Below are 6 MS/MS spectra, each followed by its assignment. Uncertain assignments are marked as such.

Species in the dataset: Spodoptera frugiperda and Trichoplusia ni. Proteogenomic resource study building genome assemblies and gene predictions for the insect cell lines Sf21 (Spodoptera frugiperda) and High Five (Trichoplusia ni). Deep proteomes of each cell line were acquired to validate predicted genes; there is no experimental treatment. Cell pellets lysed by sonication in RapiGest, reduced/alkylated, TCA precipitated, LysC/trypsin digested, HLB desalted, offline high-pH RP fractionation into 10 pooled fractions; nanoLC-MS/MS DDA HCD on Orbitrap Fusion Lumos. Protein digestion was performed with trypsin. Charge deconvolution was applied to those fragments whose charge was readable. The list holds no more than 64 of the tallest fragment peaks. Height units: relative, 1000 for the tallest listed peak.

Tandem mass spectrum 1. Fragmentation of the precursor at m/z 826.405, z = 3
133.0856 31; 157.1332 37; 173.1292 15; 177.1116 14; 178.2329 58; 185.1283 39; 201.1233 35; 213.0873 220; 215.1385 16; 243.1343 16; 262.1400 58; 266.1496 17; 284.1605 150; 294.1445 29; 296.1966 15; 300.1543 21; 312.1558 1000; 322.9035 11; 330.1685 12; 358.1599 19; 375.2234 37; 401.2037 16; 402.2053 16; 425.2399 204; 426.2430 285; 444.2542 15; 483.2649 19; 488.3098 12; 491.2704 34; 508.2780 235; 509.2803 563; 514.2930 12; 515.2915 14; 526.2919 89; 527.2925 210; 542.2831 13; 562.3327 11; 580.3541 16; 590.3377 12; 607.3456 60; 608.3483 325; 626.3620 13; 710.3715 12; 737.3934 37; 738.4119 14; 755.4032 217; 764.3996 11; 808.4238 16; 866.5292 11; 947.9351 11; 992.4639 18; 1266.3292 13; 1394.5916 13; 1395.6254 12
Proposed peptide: ALLEDLSVLEDDTANNM[+15.9949]ELIDK (prob. 0.90)
Modifications: oxidation on M17
Explained intensity: 5%
Protein match: Non-structural maintenance of chromosomes element 4 (LOC113492349, A0A7E5VBH0)
Precursor neutral mass: 2476.193 Da
Annotation: 262.1400 is y2, 375.2234 is y3, 488.3098 is y4, 764.3996 is y6, 992.4639 is y8, 1394.5916 is y12, 185.1283 is b2, 542.2831 is b5, 157.1332 is a2

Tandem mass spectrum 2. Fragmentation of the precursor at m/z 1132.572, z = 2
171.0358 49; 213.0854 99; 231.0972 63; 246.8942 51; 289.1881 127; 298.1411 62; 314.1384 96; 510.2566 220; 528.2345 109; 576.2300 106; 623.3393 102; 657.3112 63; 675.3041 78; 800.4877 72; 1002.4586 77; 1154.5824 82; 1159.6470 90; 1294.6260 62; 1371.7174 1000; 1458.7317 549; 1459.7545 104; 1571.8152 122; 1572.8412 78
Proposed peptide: no peptide assigned
Precursor neutral mass: 2263.129 Da

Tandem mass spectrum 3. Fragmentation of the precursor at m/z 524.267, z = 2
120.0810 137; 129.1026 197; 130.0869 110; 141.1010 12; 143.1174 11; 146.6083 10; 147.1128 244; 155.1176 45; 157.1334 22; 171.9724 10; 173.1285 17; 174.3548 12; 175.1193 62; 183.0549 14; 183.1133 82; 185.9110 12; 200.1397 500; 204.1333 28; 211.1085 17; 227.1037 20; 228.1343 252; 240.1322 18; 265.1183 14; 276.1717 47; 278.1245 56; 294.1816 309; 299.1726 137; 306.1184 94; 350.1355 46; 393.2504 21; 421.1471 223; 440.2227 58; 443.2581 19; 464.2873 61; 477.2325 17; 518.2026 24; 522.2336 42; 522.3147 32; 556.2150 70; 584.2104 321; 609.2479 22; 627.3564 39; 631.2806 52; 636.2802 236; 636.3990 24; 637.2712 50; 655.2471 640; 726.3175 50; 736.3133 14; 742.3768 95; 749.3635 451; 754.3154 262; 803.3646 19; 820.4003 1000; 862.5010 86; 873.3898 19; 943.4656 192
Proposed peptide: NLALNEMSR (prob. 0.85)
Modifications: none
Explained intensity: 41%
Protein match: RAD50-interacting protein 1 (LOC113491991, A0A7E5V9T0)
Precursor neutral mass: 1046.519 Da
Annotation: 175.1193 is y1, 522.2336 is y4, 636.2802 is y5, 749.3635 is y6, 820.4003 is y7, 228.1343 is b2, 299.1726 is b3, 803.3646 is y7-NH3, 211.1085 is b2-NH3, 200.1397 is a2

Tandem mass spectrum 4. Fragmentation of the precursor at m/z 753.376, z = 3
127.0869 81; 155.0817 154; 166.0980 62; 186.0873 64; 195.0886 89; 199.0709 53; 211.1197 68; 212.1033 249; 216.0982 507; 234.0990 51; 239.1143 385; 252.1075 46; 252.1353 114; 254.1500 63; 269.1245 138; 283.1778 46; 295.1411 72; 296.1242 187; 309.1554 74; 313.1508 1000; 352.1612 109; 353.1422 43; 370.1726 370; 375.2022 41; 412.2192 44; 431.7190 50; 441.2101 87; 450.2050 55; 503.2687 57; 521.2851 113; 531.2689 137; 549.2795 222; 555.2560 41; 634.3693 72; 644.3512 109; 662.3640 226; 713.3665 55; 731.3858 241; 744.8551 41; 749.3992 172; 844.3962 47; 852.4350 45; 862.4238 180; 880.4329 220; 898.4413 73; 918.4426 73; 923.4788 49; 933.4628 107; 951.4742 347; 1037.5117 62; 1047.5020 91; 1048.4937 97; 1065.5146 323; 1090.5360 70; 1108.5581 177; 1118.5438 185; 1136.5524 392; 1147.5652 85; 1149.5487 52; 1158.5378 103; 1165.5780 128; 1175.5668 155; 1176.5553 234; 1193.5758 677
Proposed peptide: KFDFYFQGPSAVTLPQALND (prob. 0.40)
Precursor neutral mass: 2257.106 Da
Annotation: 744.8551 is b13 2+

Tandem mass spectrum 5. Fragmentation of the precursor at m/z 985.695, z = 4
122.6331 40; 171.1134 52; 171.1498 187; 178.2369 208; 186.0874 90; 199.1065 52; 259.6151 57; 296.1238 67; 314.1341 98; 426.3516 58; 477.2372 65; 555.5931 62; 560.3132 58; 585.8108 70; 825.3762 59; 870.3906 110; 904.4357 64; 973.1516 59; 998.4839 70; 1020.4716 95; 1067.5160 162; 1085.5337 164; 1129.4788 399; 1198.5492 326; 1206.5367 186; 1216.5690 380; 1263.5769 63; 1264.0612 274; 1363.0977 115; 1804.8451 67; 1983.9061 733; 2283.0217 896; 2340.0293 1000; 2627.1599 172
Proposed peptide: VVTGLDHEFSMPTDAGPSDIREQNVDGSDYTEQSSR (prob. 0.90)
Modifications: none
Explained intensity: 76%
Protein match: Protein transport protein sec16 (LOC113494061, A0A7E5VI51)
Precursor neutral mass: 3938.751 Da
Annotation: 477.2372 is y4, 870.3906 is y7, 1129.4788 is y10, 1983.9061 is y17, 2283.0217 is y20, 2340.0293 is y21, 1263.5769 is y23 2+, 2627.1599 is y24, 998.4839 is b9, 1085.5337 is b10, 1216.5690 is b11, 1067.5160 is b10-H2O, 1198.5492 is b11-H2O, 171.1498 is a2, 171.1134 is internal GL, 199.1065 is internal PT, 296.1238 is internal PTD-H2O, 314.1341 is internal PTD

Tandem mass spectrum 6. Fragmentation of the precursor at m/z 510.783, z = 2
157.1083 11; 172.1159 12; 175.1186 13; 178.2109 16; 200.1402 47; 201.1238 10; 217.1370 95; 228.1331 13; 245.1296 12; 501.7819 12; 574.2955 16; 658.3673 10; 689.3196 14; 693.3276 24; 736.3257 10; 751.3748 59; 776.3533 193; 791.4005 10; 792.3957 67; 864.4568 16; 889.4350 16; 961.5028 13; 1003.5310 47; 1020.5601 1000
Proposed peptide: RLPQYTSR (prob. 0.90)
Modifications: none
Explained intensity: 65%
Precursor neutral mass: 1019.551 Da
Annotation: 175.1186 is y1, 751.3748 is y6, 864.4568 is y7, 658.3673 is b5, 157.1083 is y1-H2O, 501.7819 is p-H2O 2+, 1020.5601 is p